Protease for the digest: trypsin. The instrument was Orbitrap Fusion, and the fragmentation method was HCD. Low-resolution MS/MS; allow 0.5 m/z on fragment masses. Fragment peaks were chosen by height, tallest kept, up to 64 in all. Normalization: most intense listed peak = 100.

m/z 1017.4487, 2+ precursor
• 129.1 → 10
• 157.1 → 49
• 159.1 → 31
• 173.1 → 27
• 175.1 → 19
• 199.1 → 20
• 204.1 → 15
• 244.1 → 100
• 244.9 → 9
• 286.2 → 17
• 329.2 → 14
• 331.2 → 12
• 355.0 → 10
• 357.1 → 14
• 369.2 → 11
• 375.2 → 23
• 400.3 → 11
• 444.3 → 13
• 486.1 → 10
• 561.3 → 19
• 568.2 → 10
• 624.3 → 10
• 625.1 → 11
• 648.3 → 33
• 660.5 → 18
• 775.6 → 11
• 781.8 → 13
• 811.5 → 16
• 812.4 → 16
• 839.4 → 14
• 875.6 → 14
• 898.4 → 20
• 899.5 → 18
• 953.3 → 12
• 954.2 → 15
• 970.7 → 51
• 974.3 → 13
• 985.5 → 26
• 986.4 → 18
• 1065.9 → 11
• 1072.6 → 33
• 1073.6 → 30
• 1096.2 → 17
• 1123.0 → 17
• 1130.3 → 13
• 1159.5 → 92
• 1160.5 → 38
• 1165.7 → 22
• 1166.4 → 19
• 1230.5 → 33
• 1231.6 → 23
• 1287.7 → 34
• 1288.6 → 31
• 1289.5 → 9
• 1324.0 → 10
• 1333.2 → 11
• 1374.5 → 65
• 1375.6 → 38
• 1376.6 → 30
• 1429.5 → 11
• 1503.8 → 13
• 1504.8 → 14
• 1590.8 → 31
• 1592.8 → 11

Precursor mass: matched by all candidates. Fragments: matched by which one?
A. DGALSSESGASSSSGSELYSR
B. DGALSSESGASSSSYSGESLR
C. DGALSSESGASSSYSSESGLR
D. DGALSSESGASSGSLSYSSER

B = DGALSSESGASSSSYSGESLR.

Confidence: firm, 99%
Assigned peaks: 175.1 (y1), 375.2 (y3), 561.3 (y5), 648.3 (y6), 811.5 (y7), 898.4 (y8), 985.5 (y9), 1072.6 (y10), 1159.5 (y11), 1230.5 (y12), 1287.7 (y13), 1374.5 (y14), 1590.8 (y16), 839.4 (y17(2+)), 173.1 (b2), 244.1 (b3), 357.1 (b4), 444.3 (b5), 157.1 (y1-18), 329.2 (a4), 986.4 (y9 isotope), 1160.5 (y11 isotope), 1231.6 (y12 isotope), 1288.6 (y13 isotope), 1375.6 (y14 isotope)